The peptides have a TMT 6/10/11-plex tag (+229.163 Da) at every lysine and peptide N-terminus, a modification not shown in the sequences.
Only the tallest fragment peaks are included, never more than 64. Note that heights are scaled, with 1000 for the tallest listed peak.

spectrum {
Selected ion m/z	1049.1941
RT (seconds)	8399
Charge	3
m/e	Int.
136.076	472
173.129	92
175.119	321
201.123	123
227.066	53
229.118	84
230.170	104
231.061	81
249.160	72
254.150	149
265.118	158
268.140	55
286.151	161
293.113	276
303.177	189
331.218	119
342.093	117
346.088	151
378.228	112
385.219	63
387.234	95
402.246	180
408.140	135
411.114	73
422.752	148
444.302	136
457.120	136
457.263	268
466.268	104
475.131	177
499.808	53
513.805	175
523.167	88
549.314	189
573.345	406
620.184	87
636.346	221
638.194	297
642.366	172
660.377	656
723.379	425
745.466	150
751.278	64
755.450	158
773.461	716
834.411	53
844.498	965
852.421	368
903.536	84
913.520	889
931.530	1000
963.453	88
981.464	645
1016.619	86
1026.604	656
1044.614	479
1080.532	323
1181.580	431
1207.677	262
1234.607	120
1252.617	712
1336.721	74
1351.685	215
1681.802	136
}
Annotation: y1 +R at 175.119; y2 +Q at 303.177; y3 +V at 402.246; y4 +F at 549.314; y5 +S at 636.346; y6 +S at 723.379; y7 +E at 852.421; y8 +E at 981.464; y9 +V at 1080.532; y10 +T at 1181.580; y11 +A at 1252.617; y12 +V at 1351.685; b1 +T at 331.218; b2 +L at 444.302; b3 +E at 573.345; b4 +S at 660.377; b5 +L at 773.461; b6 +A at 844.498; b7 +S at 931.530; b8 +L at 1044.614; b9 +Y at 1207.677; b10 +E at 1336.721; b13 +DDD at 1681.802; y2-17 at 286.151; y3-17 at 385.219; y7-18 at 834.411; y8-18 at 963.453; y11-18 at 1234.607; b4-18 at 642.366; b5-18 at 755.450; b7-18 at 913.520; b8-18 at 1026.604; a5 at 745.466; a7 at 903.536; a8 at 1016.619; SL-28 internal at 173.129; SL internal at 201.123; DL internal at 229.118; DD internal at 231.061; YE-28 internal at 265.118; YE internal at 293.113; DDD internal at 346.088; YED internal at 408.140; EDDD internal at 475.131; YEDD internal at 523.167; imm(Y) at 136.076; intact tag at 230.170
First choice: TLESLASLYEDDDLVATVEESSFVQR
Confidence: 99%
PTMs: only the fixed ones
Share of listed intensity explained: 87%
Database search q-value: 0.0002
Protein: RE31492p (vari, Q8SXI6)
Measured neutral mass: 3144.560 Da

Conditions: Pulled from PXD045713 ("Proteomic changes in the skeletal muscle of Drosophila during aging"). organism=Drosophila melanogaster. Conditions of this sample: run type: fraction series; strain: w1118; material: thorax (skeletal muscle), male; mixed conditions: age 1 week and 8 weeks; fraction: 13. The digesting enzyme was trypsin. Instrument = Orbitrap Fusion; fragmentation = HCD.